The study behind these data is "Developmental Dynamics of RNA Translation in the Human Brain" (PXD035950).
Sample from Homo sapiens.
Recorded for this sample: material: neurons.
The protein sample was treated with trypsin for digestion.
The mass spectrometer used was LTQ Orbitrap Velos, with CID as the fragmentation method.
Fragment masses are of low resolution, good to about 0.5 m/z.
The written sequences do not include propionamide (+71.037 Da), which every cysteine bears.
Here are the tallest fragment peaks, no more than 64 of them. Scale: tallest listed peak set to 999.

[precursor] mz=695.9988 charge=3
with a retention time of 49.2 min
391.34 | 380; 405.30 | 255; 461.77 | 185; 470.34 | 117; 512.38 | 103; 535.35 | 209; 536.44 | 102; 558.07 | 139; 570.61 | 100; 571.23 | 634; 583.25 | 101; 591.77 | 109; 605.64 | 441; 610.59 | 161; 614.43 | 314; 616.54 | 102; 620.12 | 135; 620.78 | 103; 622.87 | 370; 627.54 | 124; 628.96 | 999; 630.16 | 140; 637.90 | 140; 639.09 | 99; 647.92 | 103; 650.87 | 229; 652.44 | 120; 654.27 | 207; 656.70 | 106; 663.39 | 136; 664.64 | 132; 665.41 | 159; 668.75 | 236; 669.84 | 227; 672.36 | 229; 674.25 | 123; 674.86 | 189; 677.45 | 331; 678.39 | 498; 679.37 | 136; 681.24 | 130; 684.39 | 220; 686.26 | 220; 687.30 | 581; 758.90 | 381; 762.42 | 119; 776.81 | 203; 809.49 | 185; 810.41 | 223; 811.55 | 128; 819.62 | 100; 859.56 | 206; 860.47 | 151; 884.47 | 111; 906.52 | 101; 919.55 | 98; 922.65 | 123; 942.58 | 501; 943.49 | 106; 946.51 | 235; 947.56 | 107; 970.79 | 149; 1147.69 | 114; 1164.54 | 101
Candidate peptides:
- IDRGETHLW(+31.99)SPQVSEDGK: probable
Calculated monoisotopic mass: 2084.9763 Da
Precursor error: -0.8 ppm
Intensity explained: 27%
Backbone bonds with an ion: 9 of 17
Protein match: PDZ and LIM domain protein 3 (PDLIM3, Q53GG5)
Neutral mass: 2084.975 Da
Assignments: 405.30 b7^2 | 461.77 b8^2 | 535.35 y5 | 571.23 b5 or b9^2 | 605.64 b10-H2O^2 | 614.43 b10^2 | 672.36 b6 | 762.42 y7 | 809.49 b7 | 859.56 y8 | 884.47 b15^2 | 922.65 b8 | 946.51 y9 | 947.56 y9 M+1 | 970.79 b17^2 | 1164.54 y10